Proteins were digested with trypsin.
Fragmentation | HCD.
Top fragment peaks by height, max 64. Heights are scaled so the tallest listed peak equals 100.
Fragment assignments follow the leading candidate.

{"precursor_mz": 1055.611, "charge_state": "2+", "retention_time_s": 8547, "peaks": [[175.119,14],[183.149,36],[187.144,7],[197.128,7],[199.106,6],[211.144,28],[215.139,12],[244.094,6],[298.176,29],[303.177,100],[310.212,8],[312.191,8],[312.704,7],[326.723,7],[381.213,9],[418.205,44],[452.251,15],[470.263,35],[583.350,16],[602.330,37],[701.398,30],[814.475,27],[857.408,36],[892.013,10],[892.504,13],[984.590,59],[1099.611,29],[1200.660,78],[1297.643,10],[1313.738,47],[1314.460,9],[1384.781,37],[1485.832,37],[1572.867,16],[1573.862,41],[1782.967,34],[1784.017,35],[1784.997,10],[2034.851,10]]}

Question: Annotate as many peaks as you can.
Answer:
ion	m/z
y1	175.119
y3	303.177
y4	418.205
y6	602.330
y7	701.398
y8	814.475
y10	984.590
y11	1099.611
y12	1200.660
y13	1313.738
y14	1384.781
y15	1485.832
y16	1572.867
y18	1782.967
y18 2+	892.013
b2	215.139
b2-H2O	197.128
b3-H2O	310.212
a2	187.144
int IP-CO	183.149
int IP	211.144
int DGA	244.094
int PLS	298.176
int TIP	312.191
int PLSTA	470.263

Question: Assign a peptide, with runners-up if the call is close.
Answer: LTIPLSTAITDGIIVALDGAR
Estimated probability: 99%
Also possible: none

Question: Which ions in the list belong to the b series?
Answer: b2.